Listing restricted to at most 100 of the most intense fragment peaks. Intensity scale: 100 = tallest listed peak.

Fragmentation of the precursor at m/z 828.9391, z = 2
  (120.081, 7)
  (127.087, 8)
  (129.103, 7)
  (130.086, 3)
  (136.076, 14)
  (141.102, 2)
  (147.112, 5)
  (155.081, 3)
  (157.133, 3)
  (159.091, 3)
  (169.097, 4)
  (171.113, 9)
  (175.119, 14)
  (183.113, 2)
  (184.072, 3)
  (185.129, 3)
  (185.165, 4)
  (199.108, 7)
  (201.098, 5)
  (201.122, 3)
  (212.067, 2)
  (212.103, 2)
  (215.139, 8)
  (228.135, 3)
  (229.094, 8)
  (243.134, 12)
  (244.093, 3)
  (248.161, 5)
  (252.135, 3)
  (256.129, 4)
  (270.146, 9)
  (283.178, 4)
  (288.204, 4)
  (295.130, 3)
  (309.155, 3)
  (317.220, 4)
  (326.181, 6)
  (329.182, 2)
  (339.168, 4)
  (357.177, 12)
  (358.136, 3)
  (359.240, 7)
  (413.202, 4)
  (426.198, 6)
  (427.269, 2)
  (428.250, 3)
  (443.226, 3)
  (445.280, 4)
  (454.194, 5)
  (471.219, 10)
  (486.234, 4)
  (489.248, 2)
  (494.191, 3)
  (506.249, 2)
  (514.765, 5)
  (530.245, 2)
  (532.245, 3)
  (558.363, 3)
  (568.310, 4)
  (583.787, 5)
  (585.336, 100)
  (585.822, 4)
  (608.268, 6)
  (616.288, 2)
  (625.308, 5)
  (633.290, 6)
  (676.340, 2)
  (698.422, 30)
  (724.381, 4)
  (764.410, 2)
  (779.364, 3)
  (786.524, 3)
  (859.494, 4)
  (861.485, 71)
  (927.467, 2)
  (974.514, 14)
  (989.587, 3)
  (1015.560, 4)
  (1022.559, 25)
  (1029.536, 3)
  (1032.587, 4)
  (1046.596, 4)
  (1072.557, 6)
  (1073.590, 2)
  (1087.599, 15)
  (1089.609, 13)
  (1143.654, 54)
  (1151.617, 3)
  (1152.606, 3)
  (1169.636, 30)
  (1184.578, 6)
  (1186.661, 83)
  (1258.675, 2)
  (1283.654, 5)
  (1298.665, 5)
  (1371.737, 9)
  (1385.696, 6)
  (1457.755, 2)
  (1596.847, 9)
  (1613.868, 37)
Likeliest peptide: LENNPGK[+43.0058]YIPEALR (fairly high)
Modified residues: carbamylation on K7 | Cleavages seen: 11 of 13 | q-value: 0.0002 | Measured neutral mass: 1655.864 Da
Peak labels:
internal-PG-28 127.087
Imm-Y 136.076
internal-PG 155.081
internal-AL-28 157.133
y1 175.119
internal-AL 185.129
internal-NN-28 201.098
internal-NP 212.103
a2 215.139
internal-NN 229.094
b2 243.134
internal-EN 244.093
y2 288.204
internal-PGK[+43.0058] 326.181
a3 329.182
b3-18 339.168
b3 357.177
internal-ENN 358.136
y3 359.240
a4 443.226
b4-17 454.194
b4 471.219
internal-PGK[+43.0058]Y 489.248
y5-17 568.310
y5 585.336
b6-17 608.268
b12-18^2+ 676.340
y6 698.422
b7-17 779.364
y7 861.485
y8-17 1015.560
y8 1032.587
y9 1089.609
y10-17 1169.636
y10 1186.661

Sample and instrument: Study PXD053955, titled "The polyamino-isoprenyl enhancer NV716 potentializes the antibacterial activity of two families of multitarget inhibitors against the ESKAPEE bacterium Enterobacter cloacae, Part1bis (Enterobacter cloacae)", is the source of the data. organism=Enterobacter cloacae. Recorded for this sample: strain: ATCC 23355; material: cell lysate; extract: streptavidin enrichment of click-labelled proteins. Digestion of the proteins employed trypsin. Acquisition instrument: Q Exactive Plus. Processing: isotope clusters collapsed and converted to charge 1; other peaks left as measured.